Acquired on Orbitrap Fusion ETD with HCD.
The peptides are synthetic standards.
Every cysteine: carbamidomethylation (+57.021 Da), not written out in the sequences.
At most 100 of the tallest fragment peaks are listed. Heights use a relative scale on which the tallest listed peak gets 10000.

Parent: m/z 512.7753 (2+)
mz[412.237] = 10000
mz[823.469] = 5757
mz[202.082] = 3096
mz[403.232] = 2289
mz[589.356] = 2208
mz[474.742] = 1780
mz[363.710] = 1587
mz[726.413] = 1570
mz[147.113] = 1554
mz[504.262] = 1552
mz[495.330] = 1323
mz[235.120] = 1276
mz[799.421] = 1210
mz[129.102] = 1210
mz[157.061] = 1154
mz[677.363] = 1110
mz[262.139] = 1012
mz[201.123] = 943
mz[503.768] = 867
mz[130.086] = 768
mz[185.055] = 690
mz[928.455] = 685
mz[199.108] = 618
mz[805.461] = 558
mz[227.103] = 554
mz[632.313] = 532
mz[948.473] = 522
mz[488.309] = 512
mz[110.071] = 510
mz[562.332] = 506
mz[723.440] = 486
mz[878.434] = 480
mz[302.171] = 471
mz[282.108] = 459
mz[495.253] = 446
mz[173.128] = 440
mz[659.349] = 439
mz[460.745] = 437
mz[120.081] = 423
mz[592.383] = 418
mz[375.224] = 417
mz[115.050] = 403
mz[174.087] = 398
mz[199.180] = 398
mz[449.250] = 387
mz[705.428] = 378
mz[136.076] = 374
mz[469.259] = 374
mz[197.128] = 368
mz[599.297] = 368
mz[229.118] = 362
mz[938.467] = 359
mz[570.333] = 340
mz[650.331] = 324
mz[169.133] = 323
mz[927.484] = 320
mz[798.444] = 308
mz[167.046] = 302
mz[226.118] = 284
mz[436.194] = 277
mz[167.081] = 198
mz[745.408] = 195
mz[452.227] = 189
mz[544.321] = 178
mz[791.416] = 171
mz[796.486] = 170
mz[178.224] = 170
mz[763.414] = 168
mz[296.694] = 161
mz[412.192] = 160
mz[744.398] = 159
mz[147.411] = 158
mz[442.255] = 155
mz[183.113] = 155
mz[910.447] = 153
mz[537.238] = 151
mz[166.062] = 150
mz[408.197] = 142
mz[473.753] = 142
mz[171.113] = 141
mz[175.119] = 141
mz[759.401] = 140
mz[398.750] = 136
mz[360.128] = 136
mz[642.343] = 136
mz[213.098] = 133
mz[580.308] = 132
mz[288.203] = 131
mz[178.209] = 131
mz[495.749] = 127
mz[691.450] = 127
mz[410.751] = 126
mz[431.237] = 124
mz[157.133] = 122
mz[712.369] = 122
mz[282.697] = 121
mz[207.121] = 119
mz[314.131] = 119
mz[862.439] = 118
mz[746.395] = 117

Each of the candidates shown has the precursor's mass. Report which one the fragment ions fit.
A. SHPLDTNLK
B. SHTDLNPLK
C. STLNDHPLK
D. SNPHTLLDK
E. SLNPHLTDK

The peptide is SNPHTLLDK (D). Counting the matched b and y ions gives 3 for A, 3 for B, 4 for C, 16 for D and 6 for E.

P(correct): 99%
Peak identities: 147.113: y1+; 262.139: y2+; 375.224: y3+; 488.309: y4+; 589.356: y5+; 726.413: y6+; 363.710: y6++; 823.469: y7+; 412.237: y7++; 469.259: y8++; 202.082: b2+; 436.194: b4+; 537.238: b5+; 650.331: b6+; 763.414: b7+; 878.434: b8+; 129.102: y1-H2O+; 130.086: y1-NH3+; 805.461: y7-H2O+; 403.232: y7-H2O++; 460.745: y8-NH3++; 185.055: b2-NH3+; 282.108: b3-NH3+; 632.313: b6-H2O+; 174.087: a2+; 408.197: a4+; 503.768: parent-H2O++; 504.262: parent-NH3++; 201.123: int. LD-CO; 207.121: int. PH-CO; 229.118: int. LD; 235.120: int. PH; 449.250: int. PHTL; 562.332: int. PHTLL; 677.363: int. PHTLLD; 110.071: imm. H